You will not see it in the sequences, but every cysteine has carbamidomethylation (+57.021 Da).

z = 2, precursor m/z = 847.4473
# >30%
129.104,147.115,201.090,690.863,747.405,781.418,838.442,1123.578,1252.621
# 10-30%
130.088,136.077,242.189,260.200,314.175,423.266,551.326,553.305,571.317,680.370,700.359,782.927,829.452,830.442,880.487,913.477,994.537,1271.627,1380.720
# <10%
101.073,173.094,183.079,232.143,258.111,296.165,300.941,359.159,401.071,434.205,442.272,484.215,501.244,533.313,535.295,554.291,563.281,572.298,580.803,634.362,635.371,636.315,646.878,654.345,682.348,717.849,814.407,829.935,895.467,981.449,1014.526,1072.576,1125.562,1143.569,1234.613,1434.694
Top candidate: EALKEENVTEQYIK
P(correct): 0.99
Formula: C74H120N18O27; Calculated mass: 1692.8570 Da; Backbone bonds with an ion: 13 of 13; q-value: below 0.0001; Protein match: Ribonuclease J (rnj, A0A2R8A0Y3); Protein positions: 515-528; Protein's organism: Carnobacterium divergens; Order taken from the database: none
Fragment ions: 838.442 prec-H2O++ | 129.104 y1-H2O | 1252.621 y10 | 690.863 y11++ | 201.090 b2 | 1123.578 y9 | 147.115 y1 | 747.405 y12++ | 781.418 y6 | 260.200 y2 | 242.189 y2-H2O | 136.077 Y immonium | 994.537 y8 | 423.266 y3 | 551.326 y4 | 571.317 b5 | 1380.720 y11 | 553.305 b5-H2O | 314.175 b3 | 880.487 y7 | 680.370 y5 | 700.359 b6 | 130.088 y1-NH3 | 913.477 b8 | 782.927 y13++ | 1271.627 b11 | 682.348 b6-H2O | 1234.613 y10-H2O | 636.315 b11++ | 1434.694 b12 | 717.849 b12++ | 442.272 b4 | 173.094 a2 | 1143.569 b10 | 895.467 b8-H2O | 359.159 TEQ internal | 183.079 b2-H2O | 1014.526 b9 | 563.281 b10-H2O++ | 814.407 b7 | 296.165 b3-H2O | 101.073 Q immonium | 1125.562 b10-H2O | 554.291 b5-NH3 | 258.111 EQ internal | 533.313 y4-H2O

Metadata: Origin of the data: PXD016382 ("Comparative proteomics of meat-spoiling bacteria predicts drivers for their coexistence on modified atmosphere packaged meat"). Conditions of this sample: material: bacterial cells; medium: meat simulation medium; time: exponential growth phase. The protease here was trypsin. Fragmentation: HCD; instrument: Q Exactive HF-X.